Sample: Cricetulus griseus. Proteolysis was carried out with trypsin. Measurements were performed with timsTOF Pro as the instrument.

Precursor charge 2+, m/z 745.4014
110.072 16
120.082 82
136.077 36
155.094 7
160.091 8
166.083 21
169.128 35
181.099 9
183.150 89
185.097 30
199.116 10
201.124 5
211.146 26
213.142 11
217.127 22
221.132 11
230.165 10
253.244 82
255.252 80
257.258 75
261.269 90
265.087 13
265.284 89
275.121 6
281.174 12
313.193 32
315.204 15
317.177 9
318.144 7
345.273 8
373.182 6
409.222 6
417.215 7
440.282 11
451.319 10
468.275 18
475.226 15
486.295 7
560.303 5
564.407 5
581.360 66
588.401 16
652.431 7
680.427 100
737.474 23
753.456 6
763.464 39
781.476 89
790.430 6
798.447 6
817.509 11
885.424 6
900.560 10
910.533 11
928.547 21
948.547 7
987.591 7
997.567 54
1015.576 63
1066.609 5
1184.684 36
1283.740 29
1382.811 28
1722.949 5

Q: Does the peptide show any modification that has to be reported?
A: Yes. What should be reported: a TMTpro tag on the N-terminus.

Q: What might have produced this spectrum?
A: [+304.2071]-YLVTFSPLMD
Confidence in the match: confident, 99%

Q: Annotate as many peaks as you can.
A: 120.082 is imm(F); 136.077 is imm(Y); 265.087 is y2; 440.282 is a1; 468.275 is b1; 475.226 is y4; 581.360 is b2; 652.431 is a3; 680.427 is b3; 763.464 is b4-H2O; 781.476 is b4; 910.533 is b5-H2O; 928.547 is b5; 997.567 is b6-H2O; 1015.576 is b6

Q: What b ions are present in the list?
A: b1, b2, b3, b4, b5 and b6.

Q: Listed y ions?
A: y2 and y4.